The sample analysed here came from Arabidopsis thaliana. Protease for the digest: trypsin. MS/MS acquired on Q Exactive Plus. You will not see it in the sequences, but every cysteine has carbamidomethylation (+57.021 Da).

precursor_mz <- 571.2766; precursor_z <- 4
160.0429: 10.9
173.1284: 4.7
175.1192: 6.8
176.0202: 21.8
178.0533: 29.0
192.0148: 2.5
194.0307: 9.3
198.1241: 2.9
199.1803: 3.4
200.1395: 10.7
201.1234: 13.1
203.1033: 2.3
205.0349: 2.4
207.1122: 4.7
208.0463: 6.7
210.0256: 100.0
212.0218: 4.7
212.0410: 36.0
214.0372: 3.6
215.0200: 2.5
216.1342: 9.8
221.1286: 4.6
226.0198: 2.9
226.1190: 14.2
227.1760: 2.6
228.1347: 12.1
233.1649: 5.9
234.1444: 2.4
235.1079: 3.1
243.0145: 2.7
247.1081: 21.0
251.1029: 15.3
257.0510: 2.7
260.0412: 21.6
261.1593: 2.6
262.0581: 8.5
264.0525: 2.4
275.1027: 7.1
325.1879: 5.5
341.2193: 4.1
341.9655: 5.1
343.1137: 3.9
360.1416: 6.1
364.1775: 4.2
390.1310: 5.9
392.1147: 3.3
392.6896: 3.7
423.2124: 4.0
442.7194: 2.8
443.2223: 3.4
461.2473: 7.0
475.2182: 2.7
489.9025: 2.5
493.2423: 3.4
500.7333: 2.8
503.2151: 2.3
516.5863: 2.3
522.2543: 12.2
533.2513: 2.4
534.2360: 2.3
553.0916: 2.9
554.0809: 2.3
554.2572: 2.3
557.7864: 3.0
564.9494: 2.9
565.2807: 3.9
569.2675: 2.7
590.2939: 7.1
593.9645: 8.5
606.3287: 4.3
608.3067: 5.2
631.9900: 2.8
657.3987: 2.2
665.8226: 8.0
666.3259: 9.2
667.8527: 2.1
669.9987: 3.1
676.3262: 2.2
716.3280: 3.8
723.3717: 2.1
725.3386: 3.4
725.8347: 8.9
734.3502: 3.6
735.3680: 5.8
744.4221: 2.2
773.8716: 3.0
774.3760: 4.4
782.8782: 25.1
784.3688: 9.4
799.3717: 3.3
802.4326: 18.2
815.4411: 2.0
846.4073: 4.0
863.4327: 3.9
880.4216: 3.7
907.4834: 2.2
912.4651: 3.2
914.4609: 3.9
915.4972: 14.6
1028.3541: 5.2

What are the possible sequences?
(-17.03)-QYDISKPHDTTTKGHETQGR, high, 99%

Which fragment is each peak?
  175.1192 y1 +R
  461.2473 y4 +TQG
  590.2939 y5 +E
  364.1775 y6²⁺ +H
  784.3688 y7 +G
  392.6896 y7²⁺
  912.4651 y8 +K
  557.7864 y10²⁺ +TT
  608.3067 y11²⁺ +T
  665.8226 y12²⁺ +D
  734.3502 y13²⁺ +H
  489.9025 y13³⁺
  782.8782 y14²⁺ +P
  522.2543 y14³⁺
  564.9494 y15³⁺ +K
  593.9645 y16³⁺ +S
  669.9987 y18³⁺ +DI
  275.1027 b2 +(-17.03)-QY
  390.1310 b3 +D
  503.2151 b4 +I
  725.3386 y13-H2O²⁺
  725.8347 y13-NH3²⁺
  773.8716 y14-H2O²⁺
  247.1081 a2
  475.2182 a4
  565.2807 y15³⁺ 13C
  666.3259 y12²⁺ 13C
  774.3760 y14-H2O²⁺ 13C
Probable second peptide in the scan: DYQELMNTK, charge 2, m/z 571.26; its peaks: y4 493.2423, y5 606.3287, y6 735.3680, y7 863.4327